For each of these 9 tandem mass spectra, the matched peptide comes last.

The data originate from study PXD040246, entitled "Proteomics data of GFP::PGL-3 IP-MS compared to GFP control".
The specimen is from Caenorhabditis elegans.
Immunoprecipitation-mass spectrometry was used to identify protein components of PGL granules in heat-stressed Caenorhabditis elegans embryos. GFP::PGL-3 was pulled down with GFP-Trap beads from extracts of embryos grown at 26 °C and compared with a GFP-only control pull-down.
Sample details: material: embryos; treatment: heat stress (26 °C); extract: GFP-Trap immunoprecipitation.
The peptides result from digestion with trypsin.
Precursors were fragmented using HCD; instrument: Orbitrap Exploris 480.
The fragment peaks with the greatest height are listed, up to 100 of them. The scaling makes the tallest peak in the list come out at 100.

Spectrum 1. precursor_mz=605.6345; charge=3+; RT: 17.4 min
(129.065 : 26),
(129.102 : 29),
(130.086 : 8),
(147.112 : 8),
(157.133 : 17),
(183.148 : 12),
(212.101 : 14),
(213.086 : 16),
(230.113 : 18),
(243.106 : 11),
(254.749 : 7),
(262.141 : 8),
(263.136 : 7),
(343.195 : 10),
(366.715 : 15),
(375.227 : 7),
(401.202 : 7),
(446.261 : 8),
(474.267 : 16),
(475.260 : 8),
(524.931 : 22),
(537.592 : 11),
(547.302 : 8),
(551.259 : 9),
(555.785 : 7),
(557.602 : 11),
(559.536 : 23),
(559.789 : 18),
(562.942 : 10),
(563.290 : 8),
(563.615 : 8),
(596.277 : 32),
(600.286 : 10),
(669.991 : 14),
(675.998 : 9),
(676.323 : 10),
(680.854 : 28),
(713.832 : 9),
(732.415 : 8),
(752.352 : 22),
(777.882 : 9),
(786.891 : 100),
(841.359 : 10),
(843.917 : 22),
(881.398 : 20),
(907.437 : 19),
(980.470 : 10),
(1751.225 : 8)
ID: GANPDLRDEDGKTALDK
Confidence in the match: 99%
Peak identities: 129.065 b(2); 129.102 y(1)-H2O; 130.086 y(1)-NH3; 147.112 y(1); 243.106 b(3); 262.141 y(2); 366.715 y(7)++; 375.227 y(3); 401.202 int. TALD; 446.261 y(4); 524.931 y(14)+++; 547.302 y(5); 562.942 y(15)+++; 676.323 b(13)-H2O++; 680.854 y(12)++; 732.415 y(7); 777.882 y(14)-H2O++; 786.891 y(14)++; 843.917 y(15)++

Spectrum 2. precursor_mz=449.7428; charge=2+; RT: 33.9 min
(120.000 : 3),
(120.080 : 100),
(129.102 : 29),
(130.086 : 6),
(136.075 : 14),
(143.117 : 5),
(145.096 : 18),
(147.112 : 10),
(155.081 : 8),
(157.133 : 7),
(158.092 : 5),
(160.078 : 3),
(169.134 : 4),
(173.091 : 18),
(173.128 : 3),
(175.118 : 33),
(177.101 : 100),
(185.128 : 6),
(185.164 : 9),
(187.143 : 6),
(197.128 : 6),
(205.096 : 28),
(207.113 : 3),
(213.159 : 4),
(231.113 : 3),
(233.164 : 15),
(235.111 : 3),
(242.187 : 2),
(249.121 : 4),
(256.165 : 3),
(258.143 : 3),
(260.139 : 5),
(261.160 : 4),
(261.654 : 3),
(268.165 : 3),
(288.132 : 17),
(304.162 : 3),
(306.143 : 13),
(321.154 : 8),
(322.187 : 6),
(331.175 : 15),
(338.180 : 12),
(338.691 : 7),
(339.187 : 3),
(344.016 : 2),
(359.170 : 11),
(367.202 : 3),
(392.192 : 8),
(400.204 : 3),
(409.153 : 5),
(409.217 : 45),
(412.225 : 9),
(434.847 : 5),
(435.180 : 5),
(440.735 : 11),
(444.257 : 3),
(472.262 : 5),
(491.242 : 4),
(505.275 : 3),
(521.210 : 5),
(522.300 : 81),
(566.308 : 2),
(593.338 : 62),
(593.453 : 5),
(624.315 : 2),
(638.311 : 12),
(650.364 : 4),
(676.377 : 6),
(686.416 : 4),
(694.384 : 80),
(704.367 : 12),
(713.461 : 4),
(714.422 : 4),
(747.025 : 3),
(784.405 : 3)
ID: GFTALAYR
Confidence in the match: 99%
Peak identities: 120.080 imm(F); 136.075 imm(Y); 145.096 int. TA-CO; 155.081 int. TA-H2O; 157.133 int. AL-CO; 158.092 y(1)-NH3; 173.091 int. TA; 175.118 y(1); 177.101 a(2); 185.128 int. AL; 205.096 b(2); 231.113 int. FT-H2O; 249.121 int. FT; 256.165 int. ALA; 261.654 y(4)++; 288.132 b(3)-H2O; 306.143 b(3); 321.154 y(2)-NH3; 338.180 y(2); 338.691 y(6)-H2O++; 359.170 b(4)-H2O; 392.192 y(3)-NH3; 409.217 y(3); 412.225 y(7)-H2O++; 440.735 p-H2O++; 505.275 y(4)-NH3; 522.300 y(4); 593.338 y(5); 676.377 y(6)-H2O; 694.384 y(6)

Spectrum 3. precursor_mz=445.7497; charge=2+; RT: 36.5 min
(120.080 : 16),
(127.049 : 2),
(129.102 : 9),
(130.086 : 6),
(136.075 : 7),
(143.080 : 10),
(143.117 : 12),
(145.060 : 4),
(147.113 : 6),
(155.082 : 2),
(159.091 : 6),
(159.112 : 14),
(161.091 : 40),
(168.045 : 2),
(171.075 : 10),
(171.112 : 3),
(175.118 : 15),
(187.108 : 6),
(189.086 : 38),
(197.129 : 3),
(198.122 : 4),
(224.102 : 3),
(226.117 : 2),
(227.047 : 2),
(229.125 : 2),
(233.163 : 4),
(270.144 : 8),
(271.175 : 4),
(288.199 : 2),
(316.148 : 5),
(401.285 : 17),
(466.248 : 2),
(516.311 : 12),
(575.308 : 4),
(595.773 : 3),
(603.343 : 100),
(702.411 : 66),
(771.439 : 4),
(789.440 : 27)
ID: TSVSDLLR
Confidence in the match: 99%
Peak identities: 159.112 int. SV-CO; 161.091 a(2); 171.075 b(2)-H2O; 175.118 y(1); 187.108 int. SV; 189.086 b(2); 270.144 b(3)-H2O; 271.175 y(2)-NH3; 288.199 y(2); 316.148 int. SDL; 401.285 y(3); 516.311 y(4); 603.343 y(5); 702.411 y(6); 771.439 y(7)-H2O; 789.440 y(7)

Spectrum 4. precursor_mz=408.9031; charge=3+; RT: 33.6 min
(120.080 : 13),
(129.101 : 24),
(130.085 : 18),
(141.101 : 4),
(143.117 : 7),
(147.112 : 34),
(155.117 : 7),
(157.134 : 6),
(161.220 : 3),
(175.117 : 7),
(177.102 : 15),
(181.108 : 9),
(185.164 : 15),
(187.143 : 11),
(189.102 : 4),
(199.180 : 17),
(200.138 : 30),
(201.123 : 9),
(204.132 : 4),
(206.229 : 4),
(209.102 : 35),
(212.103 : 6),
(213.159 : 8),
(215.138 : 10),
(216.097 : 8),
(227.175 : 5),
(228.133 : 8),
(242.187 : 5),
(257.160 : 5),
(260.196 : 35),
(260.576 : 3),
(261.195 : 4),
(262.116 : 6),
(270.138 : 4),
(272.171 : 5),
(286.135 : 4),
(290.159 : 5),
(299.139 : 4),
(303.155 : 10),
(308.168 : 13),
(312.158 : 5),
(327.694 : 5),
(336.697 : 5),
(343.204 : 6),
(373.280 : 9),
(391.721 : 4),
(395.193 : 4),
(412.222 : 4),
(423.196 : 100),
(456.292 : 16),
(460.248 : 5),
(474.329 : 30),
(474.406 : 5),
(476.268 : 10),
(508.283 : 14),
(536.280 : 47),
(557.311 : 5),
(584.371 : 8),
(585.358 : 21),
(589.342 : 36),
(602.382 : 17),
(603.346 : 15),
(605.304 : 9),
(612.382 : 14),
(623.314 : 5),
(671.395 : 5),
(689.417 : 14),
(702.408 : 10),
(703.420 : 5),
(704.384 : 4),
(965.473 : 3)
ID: HAVDLSQTILK
Confidence in the match: 99%
Peak identities: 129.101 y(1)-H2O; 130.085 y(1)-NH3; 147.112 y(1); 181.108 a(2); 187.143 y(3)++; 199.180 int. IL-CO; 201.123 int. LS; 209.102 b(2); 212.103 b(4)++; 215.138 int. TI; 216.097 int. SQ; 227.175 int. IL; 242.187 y(2)-H2O; 260.196 y(2); 290.159 b(3)-H2O; 303.155 b(6)-H2O++; 308.168 b(3); 312.158 b(6)++; 336.697 y(6)-NH3++; 373.280 y(3); 423.196 b(4); 474.329 y(4); 508.283 a(5); 536.280 b(5); 584.371 y(5)-H2O; 585.358 y(5)-NH3; 602.382 y(5); 605.304 b(6)-H2O; 623.314 b(6); 671.395 y(6)-H2O; 689.417 y(6)

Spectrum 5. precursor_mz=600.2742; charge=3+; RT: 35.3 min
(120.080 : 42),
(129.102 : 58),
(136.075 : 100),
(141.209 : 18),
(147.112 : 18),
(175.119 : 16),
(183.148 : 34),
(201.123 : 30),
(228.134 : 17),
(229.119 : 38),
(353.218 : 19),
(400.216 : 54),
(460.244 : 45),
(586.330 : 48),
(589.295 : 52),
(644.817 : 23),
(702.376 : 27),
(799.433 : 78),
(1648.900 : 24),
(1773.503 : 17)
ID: IDEYDYSNPLEGQQK
Confidence in the match: 90%
Peak identities: 129.102 y(1)-H2O; 136.075 imm(Y); 147.112 y(1); 201.123 a(2); 229.119 b(2); 400.216 y(7)++; 460.244 y(4); 589.295 y(5); 702.376 y(6); 799.433 y(7)

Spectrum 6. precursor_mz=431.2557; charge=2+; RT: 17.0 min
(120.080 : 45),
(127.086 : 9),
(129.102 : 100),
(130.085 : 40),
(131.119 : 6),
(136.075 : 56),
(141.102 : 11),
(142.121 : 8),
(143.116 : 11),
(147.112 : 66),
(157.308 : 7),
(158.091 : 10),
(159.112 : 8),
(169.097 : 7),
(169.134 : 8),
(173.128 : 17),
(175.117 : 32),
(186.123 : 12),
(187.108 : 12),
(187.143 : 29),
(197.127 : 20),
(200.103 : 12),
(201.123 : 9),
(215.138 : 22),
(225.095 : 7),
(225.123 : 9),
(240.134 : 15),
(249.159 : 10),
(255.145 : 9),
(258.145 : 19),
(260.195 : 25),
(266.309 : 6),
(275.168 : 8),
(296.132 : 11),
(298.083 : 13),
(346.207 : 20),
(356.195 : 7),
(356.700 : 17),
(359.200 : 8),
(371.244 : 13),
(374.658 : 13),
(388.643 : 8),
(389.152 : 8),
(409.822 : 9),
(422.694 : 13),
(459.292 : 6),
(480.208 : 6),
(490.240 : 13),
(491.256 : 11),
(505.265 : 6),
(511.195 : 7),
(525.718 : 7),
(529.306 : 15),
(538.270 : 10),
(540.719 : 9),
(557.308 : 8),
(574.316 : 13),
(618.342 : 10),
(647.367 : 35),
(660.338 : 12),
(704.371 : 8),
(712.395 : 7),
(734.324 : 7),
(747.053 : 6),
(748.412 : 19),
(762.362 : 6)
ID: LTTSLAQK
Confidence in the match: 98%
Peak identities: 129.102 y(1)-H2O; 130.085 y(1)-NH3; 147.112 y(1); 187.143 a(2); 197.127 b(2)-H2O; 215.138 b(2); 258.145 y(2)-NH3; 275.168 y(2); 346.207 y(3); 459.292 y(4); 529.306 y(5)-NH3; 647.367 y(6); 748.412 y(7)

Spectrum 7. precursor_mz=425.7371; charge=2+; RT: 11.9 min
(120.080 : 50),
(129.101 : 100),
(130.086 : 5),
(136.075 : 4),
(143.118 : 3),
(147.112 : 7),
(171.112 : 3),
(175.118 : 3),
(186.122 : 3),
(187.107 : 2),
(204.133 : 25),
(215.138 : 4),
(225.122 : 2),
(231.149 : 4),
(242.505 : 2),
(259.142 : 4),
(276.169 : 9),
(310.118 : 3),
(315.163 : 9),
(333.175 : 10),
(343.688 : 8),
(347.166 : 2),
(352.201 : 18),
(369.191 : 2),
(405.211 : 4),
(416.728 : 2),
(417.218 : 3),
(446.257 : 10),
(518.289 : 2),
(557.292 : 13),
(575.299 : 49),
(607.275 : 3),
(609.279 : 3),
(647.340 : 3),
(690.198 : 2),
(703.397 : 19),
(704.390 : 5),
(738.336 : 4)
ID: FKEIEGK
Confidence in the match: 99%
Peak identities: 120.080 imm(F); 129.101 y(1)-H2O; 130.086 y(1)-NH3; 147.112 y(1); 186.122 y(2)-H2O; 187.107 y(2)-NH3; 204.133 y(2); 259.142 b(2)-NH3; 276.169 b(2); 315.163 y(3)-H2O; 333.175 y(3); 343.688 y(6)-NH3++; 352.201 y(6)++; 405.211 b(3); 416.728 p-H2O++; 417.218 p-NH3++; 446.257 y(4); 518.289 b(4); 557.292 y(5)-H2O; 575.299 y(5); 647.340 b(5); 703.397 y(6)

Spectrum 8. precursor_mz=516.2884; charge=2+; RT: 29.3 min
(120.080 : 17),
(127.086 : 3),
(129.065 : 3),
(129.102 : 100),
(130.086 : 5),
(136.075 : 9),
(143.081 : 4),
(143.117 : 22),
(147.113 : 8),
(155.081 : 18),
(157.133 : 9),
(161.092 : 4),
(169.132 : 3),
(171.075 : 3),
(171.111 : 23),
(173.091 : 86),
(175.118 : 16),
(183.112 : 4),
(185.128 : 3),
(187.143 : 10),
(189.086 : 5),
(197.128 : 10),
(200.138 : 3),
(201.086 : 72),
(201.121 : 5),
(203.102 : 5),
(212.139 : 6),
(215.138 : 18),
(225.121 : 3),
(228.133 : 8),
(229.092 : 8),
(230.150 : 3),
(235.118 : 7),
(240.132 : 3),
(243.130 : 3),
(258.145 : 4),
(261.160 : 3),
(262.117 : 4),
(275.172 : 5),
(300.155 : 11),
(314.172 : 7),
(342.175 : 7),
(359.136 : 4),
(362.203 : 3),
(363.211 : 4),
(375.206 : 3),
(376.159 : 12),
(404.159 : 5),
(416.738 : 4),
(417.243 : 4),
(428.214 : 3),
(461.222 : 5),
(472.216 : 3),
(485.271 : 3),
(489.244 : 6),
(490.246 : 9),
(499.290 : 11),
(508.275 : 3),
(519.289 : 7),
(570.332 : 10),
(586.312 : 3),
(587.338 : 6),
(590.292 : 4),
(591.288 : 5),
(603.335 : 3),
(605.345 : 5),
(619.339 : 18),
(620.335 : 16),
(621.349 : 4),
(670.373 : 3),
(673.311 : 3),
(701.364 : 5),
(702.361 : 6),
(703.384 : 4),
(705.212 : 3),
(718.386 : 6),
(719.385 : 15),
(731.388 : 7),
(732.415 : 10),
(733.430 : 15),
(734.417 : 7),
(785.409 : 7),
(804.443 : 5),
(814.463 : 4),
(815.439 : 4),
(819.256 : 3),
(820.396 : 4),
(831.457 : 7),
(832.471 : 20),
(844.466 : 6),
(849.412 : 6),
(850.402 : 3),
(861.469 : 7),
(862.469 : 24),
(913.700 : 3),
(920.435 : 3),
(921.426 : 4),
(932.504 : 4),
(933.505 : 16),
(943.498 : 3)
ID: VAELTTLER
Confidence in the match: 90%
Peak identities: 143.117 a(2); 171.111 b(2); 175.118 y(1); 300.155 b(3); 417.243 y(3); 619.339 y(5); 732.415 y(6); 861.469 y(7); 932.504 y(8)

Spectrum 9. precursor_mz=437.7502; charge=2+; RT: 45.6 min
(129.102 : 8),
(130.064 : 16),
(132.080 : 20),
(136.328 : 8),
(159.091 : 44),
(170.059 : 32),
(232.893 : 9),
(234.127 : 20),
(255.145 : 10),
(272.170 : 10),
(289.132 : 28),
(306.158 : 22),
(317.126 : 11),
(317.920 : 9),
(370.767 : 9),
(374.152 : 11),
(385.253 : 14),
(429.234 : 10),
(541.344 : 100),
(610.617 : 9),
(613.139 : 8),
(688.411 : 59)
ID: WFGVIPR
Confidence in the match: 98%
Peak identities: 159.091 imm(W); 255.145 y(2)-NH3; 272.170 y(2); 306.158 a(2); 385.253 y(3); 429.234 p-NH3++; 541.344 y(5); 688.411 y(6)